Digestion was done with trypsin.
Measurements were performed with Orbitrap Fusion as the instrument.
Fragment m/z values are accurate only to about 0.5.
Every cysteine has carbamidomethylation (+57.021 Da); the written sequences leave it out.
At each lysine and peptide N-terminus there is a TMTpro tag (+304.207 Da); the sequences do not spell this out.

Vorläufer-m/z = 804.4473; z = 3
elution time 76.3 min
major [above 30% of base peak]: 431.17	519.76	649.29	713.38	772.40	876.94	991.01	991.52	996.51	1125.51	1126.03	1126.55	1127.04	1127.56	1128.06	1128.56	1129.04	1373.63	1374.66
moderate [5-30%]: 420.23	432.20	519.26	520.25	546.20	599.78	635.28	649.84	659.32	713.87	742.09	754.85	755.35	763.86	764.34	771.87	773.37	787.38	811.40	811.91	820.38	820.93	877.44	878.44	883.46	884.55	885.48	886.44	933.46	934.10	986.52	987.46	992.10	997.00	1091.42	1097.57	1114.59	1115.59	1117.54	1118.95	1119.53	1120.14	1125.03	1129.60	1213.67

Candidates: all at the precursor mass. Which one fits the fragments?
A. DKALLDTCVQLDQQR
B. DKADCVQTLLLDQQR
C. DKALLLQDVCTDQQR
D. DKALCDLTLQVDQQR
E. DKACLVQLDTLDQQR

Option B, DKADCVQTLLLDQQR. Matched ions (b and y): 13 for A, 21 for B, 9 for C, 14 for D and 9 for E.

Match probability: 0.99
Marked peaks: 420.23 -> b1, 431.17 -> y3, 432.20 -> y3 isotope, 519.76 -> b4 2+, 546.20 -> y4, 599.78 -> b5 2+, 649.29 -> b6 2+, 659.32 -> y5, 713.38 -> b7 2+, 754.85 -> b8-H2O 2+, 763.86 -> b8 2+, 772.40 -> y6, 773.37 -> y6 isotope, 811.40 -> b9-H2O 2+, 820.38 -> b9 2+, 876.94 -> b10 2+, 885.48 -> y7, 886.44 -> y7 isotope, 933.46 -> b11 2+, 986.52 -> y8, 987.46 -> y8 isotope, 991.01 -> b12 2+, 996.51 -> y14 2+, 1114.59 -> y9, 1115.59 -> y9 isotope, 1118.95 -> b14 2+, 1213.67 -> y10, 1373.63 -> y11, 1374.66 -> y11 isotope